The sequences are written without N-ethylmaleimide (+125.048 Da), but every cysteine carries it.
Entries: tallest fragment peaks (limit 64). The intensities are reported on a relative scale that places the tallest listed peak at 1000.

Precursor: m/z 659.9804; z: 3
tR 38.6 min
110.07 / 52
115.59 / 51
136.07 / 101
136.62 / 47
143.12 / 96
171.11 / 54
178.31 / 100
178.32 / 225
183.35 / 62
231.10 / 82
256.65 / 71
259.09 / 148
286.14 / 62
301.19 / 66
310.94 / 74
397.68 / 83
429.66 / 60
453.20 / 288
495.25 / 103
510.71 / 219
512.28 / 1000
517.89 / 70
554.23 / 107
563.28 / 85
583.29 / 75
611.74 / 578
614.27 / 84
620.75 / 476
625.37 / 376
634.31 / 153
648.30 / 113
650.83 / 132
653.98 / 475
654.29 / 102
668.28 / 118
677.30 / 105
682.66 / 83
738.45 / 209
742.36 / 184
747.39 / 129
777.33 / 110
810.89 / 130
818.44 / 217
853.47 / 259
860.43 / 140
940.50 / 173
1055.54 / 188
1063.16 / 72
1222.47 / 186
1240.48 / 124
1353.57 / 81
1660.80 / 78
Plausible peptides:
* EEVHHYQDSDLLPNGPK | 99%
PTMs: none
Calculated mass: 1976.9228 Da
Error: -1.7 ppm
Bonds covered: 9 of 16
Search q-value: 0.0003
Order not fixed by the main ion series: H5-Q7, D8-S9, P13-N14, G15-K17
Fragment matches: 301.19: y3, 512.28: y5, 256.65: y5^2, 625.37: y6, 738.45: y7, 853.47: y8, 1055.54: y10, 742.36: y13^2, 810.89: y14^2, 860.43: y15^2, 259.09: b2, 1240.48: b10, 620.75: b10^2, 1353.57: b11, 583.29: y11-H2O^2, 614.27: b5-H2O, 777.33: b6-H2O, 453.20: b7-H2O^2, 510.71: b8-H2O^2, 554.23: b9-H2O^2, 1222.47: b10-H2O, 611.74: b10-H2O^2, 668.28: b11-H2O^2, 231.10: a2, 653.98: precursor-H2O^3, 110.07: imm H, 136.07: imm Y

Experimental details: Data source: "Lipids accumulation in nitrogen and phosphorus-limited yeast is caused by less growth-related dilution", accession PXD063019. Organisms in this study: Yarrowia lipolytica and Rhodotorula toruloides. Experimental condition: strain: IFO0880; material: cells; method: label-free data-dependent acquisition, Orbitrap Fusion Lumos. Digested with trypsin. Frag. method: HCD.